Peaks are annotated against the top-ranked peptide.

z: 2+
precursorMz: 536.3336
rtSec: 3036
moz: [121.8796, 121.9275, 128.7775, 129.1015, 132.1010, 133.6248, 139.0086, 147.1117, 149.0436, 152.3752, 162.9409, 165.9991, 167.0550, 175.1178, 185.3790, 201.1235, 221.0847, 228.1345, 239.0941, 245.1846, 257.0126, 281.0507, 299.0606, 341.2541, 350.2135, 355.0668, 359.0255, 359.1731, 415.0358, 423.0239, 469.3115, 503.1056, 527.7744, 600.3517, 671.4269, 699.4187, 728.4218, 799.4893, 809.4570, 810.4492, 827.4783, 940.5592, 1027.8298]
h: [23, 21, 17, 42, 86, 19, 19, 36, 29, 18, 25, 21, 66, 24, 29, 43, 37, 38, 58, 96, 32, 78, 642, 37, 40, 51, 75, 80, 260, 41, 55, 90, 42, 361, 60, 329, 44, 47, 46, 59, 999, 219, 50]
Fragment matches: 132.10 [y1], 228.13 [int(VQ)], 245.18 [y2], 341.25 [b3], 350.21 [b7^2], 359.17 [int(MVQ)], 469.31 [b5], 600.35 [b6], 671.43 [a7], 699.42 [b7], 810.45 [b8-NH3], 827.48 [b8], 940.56 [b9]
Best match: KIVGAMVQII (confidence 99%)
Calculated monoisotopic mass: 1070.6522 Da | Share of listed intensity explained: 55% | Cleavages seen: 6 of 9 | Taxon: Homo sapiens | Precursor neutral mass: 1070.653 Da | Termini: one end was not made by the enzyme

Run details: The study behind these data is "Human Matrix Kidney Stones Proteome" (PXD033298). The sample was obtained from Homo sapiens. Proteomic characterisation of human kidney matrix stones to describe their protein composition. Three stones from patients with nephrolithiasis were each analysed in up to three technical replicate LC-MS/MS runs, without a comparison group. Peptides were produced with trypsin as the protease. Data acquired on Orbitrap Fusion.